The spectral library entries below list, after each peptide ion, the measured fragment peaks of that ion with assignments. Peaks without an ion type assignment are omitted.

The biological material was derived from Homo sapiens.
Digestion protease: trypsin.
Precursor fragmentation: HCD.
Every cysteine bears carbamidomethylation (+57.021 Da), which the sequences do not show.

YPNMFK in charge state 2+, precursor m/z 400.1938
[120.0810, 34] [immonium F]
[129.1022, 85] [y1-H2O]
[130.0863, 45] [y1-NH3]
[136.0756, 1000] [immonium Y]
[147.1127, 64] [y1]
[184.1080, 16] [int(PN-CO)]
[212.1028, 173] [int(PN)]
[218.0955, 18] [int(NM-CO)]
[233.1285, 47] [a2]
[246.0902, 46] [int(NM)]
[261.1228, 28] [b2]
[276.1707, 20] [y2-H2O]
[294.1807, 132] [y2]
[310.1485, 40] [y5-NH3²⁺]
[318.6620, 371] [y5²⁺]
[343.1431, 203] [int(PNM)]
[375.1644, 17] [b3]
[391.6819, 21] [precursor-NH3²⁺]
[393.1584, 40] [int(NMF)]
[425.2207, 127] [y3]
[478.2095, 12] [a4]
[490.2126, 73] [int(PNMF)]
[506.2071, 12] [b4]
[522.2373, 62] [y4-NH3]
[539.2643, 231] [y4]
[619.2903, 33] [y5-NH3]
[636.3167, 626] [y5]
Confidence in the match: firm, 99%

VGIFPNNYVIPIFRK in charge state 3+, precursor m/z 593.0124
[120.0812, 218] [immonium F]
[129.1025, 39] [a2]
[136.0760, 229] [immonium Y]
[157.0976, 89] [b2]
[212.1034, 72] [int(PN)]
[270.1813, 169] [b3]
[318.1817, 41] [int(GIF)]
[326.1461, 72] [int(PNN)]
[330.7130, 135] [y5²⁺]
[389.2543, 62] [a4]
[392.1559, 32] [int(NNY)]
[417.2497, 41] [b4]
[450.2830, 57] [y3]
[489.2097, 86] [int(PNNY)]
[514.3145, 18] [int(PIFR)]
[563.3674, 44] [y4]
[588.2791, 77] [int(PNNYV)]
[632.3648, 17] [y10²⁺]
[643.3925, 30] [y5-NH3]
[660.4204, 1000] [y5]
[672.3775, 67] [y11-NH3²⁺]
[680.8914, 552] [y11²⁺]
[701.3622, 46] [int(PNNYVI)]
[725.3634, 48] [b7-NH3]
[742.3901, 79] [b7]
[745.9138, 19] [y12-NH3²⁺]
[754.4259, 267] [y12²⁺]
[773.5052, 315] [y6]
[839.4763, 56] [y14²⁺]
[839.9799, 95] [y14²⁺ 13C]
[872.5732, 238] [y7]
[888.4258, 41] [b8-NH3]
[905.4530, 93] [b8]
[987.4930, 39] [b9-NH3]
[1004.5211, 64] [b9]
[1035.6368, 70] [y8]
[1149.6761, 45] [y9]
[1263.7157, 45] [y10]
[1360.7782, 31] [y11]
[1361.7732, 39] [y11 13C]
Confidence in the match: firm, 99%

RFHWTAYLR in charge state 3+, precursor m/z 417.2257
[110.0718, 197] [immonium H]
[112.0874, 39] [immonium R-NH3]
[120.0811, 40] [immonium F]
[136.0759, 79] [immonium Y]
[157.1087, 27] [y1-H2O]
[158.0927, 43] [y1-NH3]
[159.0919, 1000] [immonium W]
[175.1192, 201] [y1]
[212.1162, 33] [b3-H2O²⁺]
[221.1217, 82] [b3²⁺]
[271.1765, 63] [y2-NH3]
[276.1816, 30] [a2]
[277.1555, 13] [int(YL)]
[285.1342, 14] [int(FH)]
[287.1505, 15] [b2-NH3]
[288.1342, 12] [int(WT)]
[288.2031, 66] [y2]
[304.1766, 99] [b2]
[314.1607, 138] [b4²⁺]
[336.1552, 14] [int(TAY)]
[355.6802, 42] [b5-H2O²⁺]
[364.6846, 62] [b5²⁺]
[391.1985, 48] [b6-H2O²⁺]
[396.7056, 82] [y6-NH3²⁺]
[400.2030, 41] [b6²⁺]
[411.2209, 67] [precursor-H2O³⁺]
[411.5552, 89] [precursor-H2O³⁺ 13C]
[413.2410, 159] [a3]
[423.2253, 88] [b3-H2O]
[424.2079, 29] [b3-NH3]
[434.2395, 46] [y3-NH3]
[441.2359, 795] [b3]
[451.2667, 215] [y3]
[522.3038, 588] [y4]
[605.3408, 38] [y5-H2O]
[623.3519, 736] [y5]
[809.4319, 119] [y6]
Confidence in the match: firm, 99%